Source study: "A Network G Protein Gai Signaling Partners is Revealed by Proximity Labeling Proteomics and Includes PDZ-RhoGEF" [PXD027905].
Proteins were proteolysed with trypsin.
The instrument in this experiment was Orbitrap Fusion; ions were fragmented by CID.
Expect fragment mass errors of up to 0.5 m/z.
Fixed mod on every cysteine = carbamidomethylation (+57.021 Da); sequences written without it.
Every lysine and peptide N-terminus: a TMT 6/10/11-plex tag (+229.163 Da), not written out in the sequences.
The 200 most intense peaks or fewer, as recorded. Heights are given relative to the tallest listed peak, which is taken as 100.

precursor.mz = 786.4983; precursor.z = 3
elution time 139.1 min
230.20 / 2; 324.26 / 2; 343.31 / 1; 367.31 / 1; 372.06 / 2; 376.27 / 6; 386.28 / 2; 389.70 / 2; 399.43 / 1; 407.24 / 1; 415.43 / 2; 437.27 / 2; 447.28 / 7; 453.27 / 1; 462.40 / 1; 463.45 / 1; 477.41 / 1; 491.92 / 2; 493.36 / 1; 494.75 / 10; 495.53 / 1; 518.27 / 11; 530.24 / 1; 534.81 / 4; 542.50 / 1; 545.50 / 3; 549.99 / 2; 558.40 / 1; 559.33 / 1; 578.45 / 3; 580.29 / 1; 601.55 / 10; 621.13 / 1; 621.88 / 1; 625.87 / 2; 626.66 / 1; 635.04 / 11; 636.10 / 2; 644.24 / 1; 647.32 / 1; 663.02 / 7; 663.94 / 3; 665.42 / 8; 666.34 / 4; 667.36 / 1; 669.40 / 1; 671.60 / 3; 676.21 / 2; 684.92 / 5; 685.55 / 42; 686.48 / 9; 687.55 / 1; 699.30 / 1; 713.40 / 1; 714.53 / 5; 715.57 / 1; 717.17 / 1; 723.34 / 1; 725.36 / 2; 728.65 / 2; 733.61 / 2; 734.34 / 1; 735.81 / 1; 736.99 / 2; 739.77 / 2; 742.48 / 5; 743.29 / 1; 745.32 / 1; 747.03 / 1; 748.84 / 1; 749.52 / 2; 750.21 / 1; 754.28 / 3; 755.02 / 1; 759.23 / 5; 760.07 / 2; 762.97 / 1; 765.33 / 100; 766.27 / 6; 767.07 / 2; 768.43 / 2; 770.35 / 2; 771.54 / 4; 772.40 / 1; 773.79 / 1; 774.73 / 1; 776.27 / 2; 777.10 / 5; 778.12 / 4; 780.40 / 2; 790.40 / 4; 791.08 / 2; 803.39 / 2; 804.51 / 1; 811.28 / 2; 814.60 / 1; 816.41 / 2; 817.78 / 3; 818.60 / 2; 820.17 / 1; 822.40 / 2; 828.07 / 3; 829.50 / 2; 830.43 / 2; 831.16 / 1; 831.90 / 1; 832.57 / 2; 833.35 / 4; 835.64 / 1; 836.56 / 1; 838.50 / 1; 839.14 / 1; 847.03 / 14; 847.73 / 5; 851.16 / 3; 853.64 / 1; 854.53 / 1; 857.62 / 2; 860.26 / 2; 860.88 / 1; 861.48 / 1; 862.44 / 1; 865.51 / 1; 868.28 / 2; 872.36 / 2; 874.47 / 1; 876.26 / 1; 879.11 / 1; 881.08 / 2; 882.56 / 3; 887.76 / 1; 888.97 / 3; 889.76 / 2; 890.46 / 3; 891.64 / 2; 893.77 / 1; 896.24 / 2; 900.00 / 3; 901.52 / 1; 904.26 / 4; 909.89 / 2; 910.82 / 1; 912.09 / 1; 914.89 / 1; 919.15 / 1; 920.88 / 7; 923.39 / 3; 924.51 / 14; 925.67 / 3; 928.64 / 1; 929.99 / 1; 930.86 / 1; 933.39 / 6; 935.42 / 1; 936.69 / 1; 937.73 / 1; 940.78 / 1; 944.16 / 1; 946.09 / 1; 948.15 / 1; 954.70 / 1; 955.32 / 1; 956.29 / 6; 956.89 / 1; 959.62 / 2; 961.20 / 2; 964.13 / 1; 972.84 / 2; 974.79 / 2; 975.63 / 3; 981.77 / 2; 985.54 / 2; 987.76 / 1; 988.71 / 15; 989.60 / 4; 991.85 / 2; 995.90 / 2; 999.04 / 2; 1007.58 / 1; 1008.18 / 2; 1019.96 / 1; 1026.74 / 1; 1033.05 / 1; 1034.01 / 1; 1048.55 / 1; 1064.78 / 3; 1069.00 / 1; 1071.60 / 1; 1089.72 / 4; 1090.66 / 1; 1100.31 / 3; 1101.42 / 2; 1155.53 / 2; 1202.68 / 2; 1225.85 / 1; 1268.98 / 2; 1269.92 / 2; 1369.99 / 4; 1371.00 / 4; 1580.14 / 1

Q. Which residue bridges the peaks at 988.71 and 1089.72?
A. Here the gap is 101.01, a match for threonine (T) with its residue mass of 101.05.

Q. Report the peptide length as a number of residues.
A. It contains 16 residues.

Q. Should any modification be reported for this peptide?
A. Yes, it has oxidation on M13.

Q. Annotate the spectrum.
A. 685.55 -> b9^2+; 988.71 -> y7; 847.03 -> b12^2+; 518.27 -> y3; 635.04 -> b8^2+; 601.55 -> y9^2+; 494.75 -> y7^2+; 665.42 -> y4; 447.28 -> y2; 956.29 -> b14^2+; 376.27 -> y1; 666.34 -> y4 M+1; 989.60 -> y7 M+1; 1089.72 -> y8; 1369.99 -> b9; 771.54 -> b3; 578.45 -> b7^2+; 545.50 -> y8^2+; 1008.18 -> y15^2+; 772.40 -> b3 M+1; 1090.66 -> y8 M+1

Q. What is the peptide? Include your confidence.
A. LAKPLSSLTPLIM[Oxidation]AAK (0.99)

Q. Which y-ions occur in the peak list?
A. y1, y2, y3, y4, y7, y8, y9 and y15.

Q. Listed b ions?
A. b3, b7, b8, b9, b12 and b14.